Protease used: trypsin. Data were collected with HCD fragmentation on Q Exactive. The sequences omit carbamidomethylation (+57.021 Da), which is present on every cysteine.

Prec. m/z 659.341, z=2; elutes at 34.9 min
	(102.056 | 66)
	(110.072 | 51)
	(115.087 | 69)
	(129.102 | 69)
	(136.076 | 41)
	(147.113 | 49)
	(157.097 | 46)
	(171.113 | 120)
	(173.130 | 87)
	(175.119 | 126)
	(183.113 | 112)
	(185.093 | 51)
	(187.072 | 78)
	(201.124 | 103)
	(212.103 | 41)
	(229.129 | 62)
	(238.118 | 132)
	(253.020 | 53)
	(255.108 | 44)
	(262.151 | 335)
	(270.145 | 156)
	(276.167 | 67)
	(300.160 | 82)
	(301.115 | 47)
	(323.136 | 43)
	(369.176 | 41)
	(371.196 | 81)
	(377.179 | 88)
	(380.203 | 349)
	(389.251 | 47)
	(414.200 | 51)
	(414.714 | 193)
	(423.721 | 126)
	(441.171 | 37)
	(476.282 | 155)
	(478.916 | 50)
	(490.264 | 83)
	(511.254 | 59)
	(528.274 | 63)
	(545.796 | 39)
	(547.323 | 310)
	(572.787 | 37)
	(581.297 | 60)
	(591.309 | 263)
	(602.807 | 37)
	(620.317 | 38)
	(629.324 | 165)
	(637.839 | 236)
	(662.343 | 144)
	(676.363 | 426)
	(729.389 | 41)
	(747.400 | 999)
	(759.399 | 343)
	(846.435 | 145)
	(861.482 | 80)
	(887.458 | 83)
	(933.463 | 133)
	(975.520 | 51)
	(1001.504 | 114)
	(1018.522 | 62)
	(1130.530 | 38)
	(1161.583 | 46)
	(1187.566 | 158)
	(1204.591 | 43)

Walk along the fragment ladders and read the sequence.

Precursor (2+) at m/z 659.341: neutral mass 1316.667 Da.

y series, read from the C-terminus, starting from water plus a proton (19.018):
y1 175.119: +156.101 = R
y2 276.167: +101.048 = T
y3 389.251: +113.084 = L/I
y4 476.282: +87.031 = S
y5 547.323: +71.041 = A
y6 676.363: +129.040 = E
y7 747.400: +71.037 = A
y9 1018.522: +271.122 = possibly D + R (order not shown)
y 1204.591: +186.069 = possibly W, or A + D, or E + G (order not shown)
MH+ exceeds the last y ion by 113.08, corresponding to L/I

We read the b series from the N-terminus, starting from a proton (1.007):
b2 171.113: +170.106 = possibly A + V, or G + L/I (order not shown)
b4 414.200: +243.087 = possibly D + Q, or E + N, or G + W (order not shown)

The complement of y 1204.591 lies 57.02 from b 171.113: G
The complement of y 1018.522 lies 129.05 from b 171.113: E
The complement of y 1018.522 lies 114.04 from b 414.200: N
The complement of y 747.400 lies 157.08 from b 414.200: R(+0.98)

The peptide assignment is IGENR[Deamidated]AEASLTR, for which the calculated mass is 1316.668 Da. The mass differences alone cannot distinguish L from I.

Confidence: very likely
Marked peaks:
y1	175.119
y2	276.167
y3	389.251
y4	476.282
y5	547.323
y6	676.363
y7	747.400
y9	1018.522
y11	1204.591
b2	171.113
b4	414.200
y7-H2O	729.389
y8-NH3	887.458
y9-NH3	1001.504
y11-NH3	1187.566
b7-H2O++	377.179
internal-GEN	301.115
imm. E	102.056